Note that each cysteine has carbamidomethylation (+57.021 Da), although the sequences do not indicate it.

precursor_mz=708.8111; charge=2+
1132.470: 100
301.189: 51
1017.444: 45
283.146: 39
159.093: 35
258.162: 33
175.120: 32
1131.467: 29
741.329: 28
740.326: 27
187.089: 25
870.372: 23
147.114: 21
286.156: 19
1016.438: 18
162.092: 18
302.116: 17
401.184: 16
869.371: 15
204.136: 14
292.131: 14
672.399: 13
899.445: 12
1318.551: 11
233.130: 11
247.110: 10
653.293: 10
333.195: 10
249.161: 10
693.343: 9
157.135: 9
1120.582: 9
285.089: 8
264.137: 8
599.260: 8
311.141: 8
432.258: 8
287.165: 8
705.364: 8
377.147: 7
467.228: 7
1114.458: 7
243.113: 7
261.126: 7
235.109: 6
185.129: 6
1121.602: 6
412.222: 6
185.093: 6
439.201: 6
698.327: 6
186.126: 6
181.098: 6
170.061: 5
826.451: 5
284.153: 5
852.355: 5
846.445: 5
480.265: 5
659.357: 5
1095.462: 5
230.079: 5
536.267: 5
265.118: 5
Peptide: VWDFESGEYER [secure, 99%]
Mods: none
Theoretical neutral mass: 1415.5994 Da
Mass error: +5.8 ppm
Bonds covered: 7 of 10
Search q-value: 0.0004
Fragment ions: 159.093 is imm(W), 175.120 is y1, 258.162 is a2, 286.156 is b2, 401.184 is b3, 467.228 is y3, 653.293 is y5, 740.326 is y6, 869.371 is y7, 1016.438 is y8, 1131.467 is y9

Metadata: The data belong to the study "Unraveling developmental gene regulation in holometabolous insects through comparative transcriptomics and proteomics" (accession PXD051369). Sample species: Bombyx mori. The enzyme used for digestion was trypsin. Peptides were fragmented with HCD and the spectra were recorded on Orbitrap Exploris 480.